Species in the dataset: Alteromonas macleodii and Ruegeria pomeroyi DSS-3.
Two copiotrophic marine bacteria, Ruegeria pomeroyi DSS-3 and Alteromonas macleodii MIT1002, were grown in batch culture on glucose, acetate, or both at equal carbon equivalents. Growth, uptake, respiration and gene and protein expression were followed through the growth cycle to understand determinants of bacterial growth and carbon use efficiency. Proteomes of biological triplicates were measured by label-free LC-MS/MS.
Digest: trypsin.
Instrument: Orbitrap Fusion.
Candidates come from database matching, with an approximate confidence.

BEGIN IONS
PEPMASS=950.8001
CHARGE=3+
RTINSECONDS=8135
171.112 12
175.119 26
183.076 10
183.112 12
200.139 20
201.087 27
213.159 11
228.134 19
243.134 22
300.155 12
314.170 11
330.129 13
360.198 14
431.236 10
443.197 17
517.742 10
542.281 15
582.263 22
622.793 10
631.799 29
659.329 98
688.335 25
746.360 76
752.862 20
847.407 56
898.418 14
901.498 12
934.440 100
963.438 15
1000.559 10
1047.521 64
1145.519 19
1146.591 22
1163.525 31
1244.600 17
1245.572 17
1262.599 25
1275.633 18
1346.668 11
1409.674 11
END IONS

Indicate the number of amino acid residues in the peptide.
A total of 27 residues.

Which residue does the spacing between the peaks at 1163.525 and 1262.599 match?
Observed difference: 99.074. Matching residue: valine (V). Residue mass: 99.068.

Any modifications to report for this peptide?
None to report.

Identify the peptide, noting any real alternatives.
1. QVYSIGDAEAEVIEAEVLSTSPMAGQR, probability 99%

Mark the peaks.
y1 (175.119) | y3 (360.198) | y4 (431.236) | y6 (659.329) | y7 (746.360) | y8 (847.407) | y9 (934.440) | y10 (1047.521) | y11 (1146.591) | y12 (1275.633) | y13 (1346.668) | b2 (228.134) | b9 (963.438) | b11 (1163.525) | b12 (1262.599) | b11-H2O (1145.519) | b12-NH3 (1245.572) | a2 (200.139) | internal-IG (171.112) | internal-AE-H2O (183.076) | internal-AE (201.087) | internal-VI (213.159) | internal-IE (243.134) | internal-AEV (300.155) | internal-IEA (314.170) | internal-EAE (330.129)